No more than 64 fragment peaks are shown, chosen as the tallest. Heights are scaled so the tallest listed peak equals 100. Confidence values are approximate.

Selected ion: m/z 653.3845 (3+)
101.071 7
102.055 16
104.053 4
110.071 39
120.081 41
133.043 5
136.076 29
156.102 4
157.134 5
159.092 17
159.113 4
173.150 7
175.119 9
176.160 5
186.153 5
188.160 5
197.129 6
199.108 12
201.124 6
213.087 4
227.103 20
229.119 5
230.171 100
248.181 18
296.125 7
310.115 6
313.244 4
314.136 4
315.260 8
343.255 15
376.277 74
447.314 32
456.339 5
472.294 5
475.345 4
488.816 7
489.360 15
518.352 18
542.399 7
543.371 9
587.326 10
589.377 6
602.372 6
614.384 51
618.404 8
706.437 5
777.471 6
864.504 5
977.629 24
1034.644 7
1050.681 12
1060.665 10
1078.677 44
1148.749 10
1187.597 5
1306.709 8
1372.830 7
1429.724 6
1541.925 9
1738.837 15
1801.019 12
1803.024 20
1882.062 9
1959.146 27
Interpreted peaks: 376.277 is y1; 475.345 is y2; 343.255 is b1; 472.294 is b2; 587.326 is b3; 1060.665 is y5-NH3; 315.260 is a1; 102.055 is E immonium; 104.053 is M immonium; 120.081 is F immonium; 230.171 is intact tag
ID: [TMT6plex]-LEDFFK[TMT6plex]NMVK[TMT6plex] - 0.98
Modifications: a TMT 6/10/11-plex tag on the N-terminus, a TMT 6/10/11-plex tag on K6 and a TMT 6/10/11-plex tag on K10
Molecular formula: C83[13C]12H151N16[15N]3O22S
Calculated mass: 1957.1315 Da
Error: +0.1 ppm
Matched intensity: 31%
Bond coverage: 5 of 9
Protein match: Sorting nexin-6 (SNX6, Q9UNH7)
Organism: Homo sapiens
Residues whose order the peaks leave open: F4-M8

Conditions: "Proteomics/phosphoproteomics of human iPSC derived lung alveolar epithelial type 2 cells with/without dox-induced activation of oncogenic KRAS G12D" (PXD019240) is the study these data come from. Organism: Homo sapiens. Sample conditions: strain: iPSC line with NKX2-1 GFP and SFTPC tdTomato reporters; material: iPSC-derived alveolar epithelial type 2 cells; genotype: doxycycline-inducible KRAS G12D in AAVS1; extract: whole proteome; tmt mix: doxycycline vs vehicle. Digest: trypsin. Tandem mass spectra were obtained on Q Exactive HF-X. Note that fragments of known charge are reported as if singly charged.